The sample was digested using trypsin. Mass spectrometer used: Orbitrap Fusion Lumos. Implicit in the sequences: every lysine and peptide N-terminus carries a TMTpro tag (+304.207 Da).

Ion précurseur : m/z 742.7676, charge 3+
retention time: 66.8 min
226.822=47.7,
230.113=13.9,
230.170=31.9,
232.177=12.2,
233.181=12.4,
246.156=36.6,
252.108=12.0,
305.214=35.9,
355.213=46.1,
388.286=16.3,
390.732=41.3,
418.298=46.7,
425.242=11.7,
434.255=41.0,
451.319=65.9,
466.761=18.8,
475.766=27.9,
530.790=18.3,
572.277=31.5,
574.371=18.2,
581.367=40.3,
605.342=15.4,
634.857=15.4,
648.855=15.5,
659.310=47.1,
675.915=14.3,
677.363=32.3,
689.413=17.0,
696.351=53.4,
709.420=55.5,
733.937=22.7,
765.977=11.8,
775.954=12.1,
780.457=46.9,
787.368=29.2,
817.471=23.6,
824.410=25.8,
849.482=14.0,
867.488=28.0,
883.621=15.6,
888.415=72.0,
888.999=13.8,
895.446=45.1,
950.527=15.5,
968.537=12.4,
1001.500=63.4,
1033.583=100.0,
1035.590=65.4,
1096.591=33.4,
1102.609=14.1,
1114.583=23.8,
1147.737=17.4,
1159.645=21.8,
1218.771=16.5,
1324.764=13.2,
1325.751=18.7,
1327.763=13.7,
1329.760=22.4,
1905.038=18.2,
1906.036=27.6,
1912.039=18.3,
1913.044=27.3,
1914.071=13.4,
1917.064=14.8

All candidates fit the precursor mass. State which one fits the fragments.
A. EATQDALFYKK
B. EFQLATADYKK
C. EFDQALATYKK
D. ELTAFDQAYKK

Which one? C, EFDQALATYKK. Matching b and y ions: 3 for A, 4 for B, 10 for C and 3 for D.

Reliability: almost certain
Assigned peaks: {"y1": 451.32, "b3": 696.35, "b5": 895.45, "b1": 434.26, "whole tag": 305.21, "b4": 824.41, "y4++": 574.37, "y4": 1147.74, "y5": 1218.77, "y2": 883.62, "y8++": 765.98}